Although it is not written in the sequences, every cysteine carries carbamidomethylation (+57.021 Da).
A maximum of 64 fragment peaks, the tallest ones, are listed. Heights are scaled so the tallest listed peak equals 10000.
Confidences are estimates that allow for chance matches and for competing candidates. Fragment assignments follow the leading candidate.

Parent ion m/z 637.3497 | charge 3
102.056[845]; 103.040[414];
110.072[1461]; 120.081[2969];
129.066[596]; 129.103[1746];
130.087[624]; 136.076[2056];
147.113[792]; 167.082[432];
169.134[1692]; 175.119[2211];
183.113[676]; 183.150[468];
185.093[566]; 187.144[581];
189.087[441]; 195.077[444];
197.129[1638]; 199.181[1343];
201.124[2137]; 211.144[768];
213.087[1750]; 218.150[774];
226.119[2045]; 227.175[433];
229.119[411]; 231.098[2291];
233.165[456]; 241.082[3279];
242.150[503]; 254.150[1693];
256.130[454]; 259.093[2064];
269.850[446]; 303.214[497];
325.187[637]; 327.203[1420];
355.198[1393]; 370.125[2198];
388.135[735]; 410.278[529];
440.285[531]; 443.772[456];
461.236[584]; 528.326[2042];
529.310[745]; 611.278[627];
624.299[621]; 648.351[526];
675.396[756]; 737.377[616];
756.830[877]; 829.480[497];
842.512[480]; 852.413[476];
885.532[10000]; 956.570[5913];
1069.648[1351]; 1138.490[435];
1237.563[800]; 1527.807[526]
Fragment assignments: {"y1": 175.119, "y2": 303.214, "y4": 528.326, "y5": 675.396, "y7": 885.532, "y8": 956.570, "y9": 1069.648, "b2": 259.093, "b3": 388.135, "b2-H2O": 241.082, "b3-H2O": 370.125, "a1": 102.056, "a2": 231.098, "internal PV-CO": 169.134, "internal VT-H2O": 183.113, "internal PL-CO": 183.150, "internal PV": 197.129, "internal VT": 201.124, "internal PL": 211.144, "internal PQ": 226.119, "internal EV": 229.119, "internal GPV": 254.150, "internal TGP": 256.130, "internal VTGP": 355.198, "immonium F": 120.081}
Peptide candidates:
- EEEVTGPVIAPLFPQKR | 0.99
Formula: C87H140N22O26
Error: -1.9 ppm
Bonds covered: 9 of 16
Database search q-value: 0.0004
Precursor neutral mass: 1909.027 Da
Stretches of unproven order: V4-V8, P11-L12, P14-Q15

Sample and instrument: Sample details: material: SDS-PAGE gel band of immunoprecipitate; treatment: immunoprecipitation with monoclonal antibody; extract: antibody pull-down, in-gel digest. Enzyme used for proteolysis: trypsin. The fragments were produced by HCD.